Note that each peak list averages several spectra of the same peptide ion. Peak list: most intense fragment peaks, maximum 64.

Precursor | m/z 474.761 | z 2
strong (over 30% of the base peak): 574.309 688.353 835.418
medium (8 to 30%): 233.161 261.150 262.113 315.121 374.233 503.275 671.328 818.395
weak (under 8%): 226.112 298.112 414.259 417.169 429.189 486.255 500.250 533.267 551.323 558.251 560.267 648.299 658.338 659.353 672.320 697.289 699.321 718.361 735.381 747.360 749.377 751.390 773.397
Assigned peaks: {"b6": 688.353, "y7": 835.418, "y5": 574.309, "b2": 261.150, "y3": 374.233, "b6-NH3": 671.328, "a2": 233.161, "int(NAE)": 315.121, "y4": 503.275, "y7-NH3": 818.395, "int(FN)": 262.113, "b5-NH3": 558.251, "b6-NH3 isotope": 672.320, "y4-NH3": 486.255}
Peptide call: LFNAEINK - high
Modifications: none; Elemental formula: C43H69N11O13; Monoisotopic mass: 947.5076 Da; Intensity explained: 81%; Bond coverage: 6 of 7

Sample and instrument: Source organism: Zea mays. Method used for fragmentation: CID.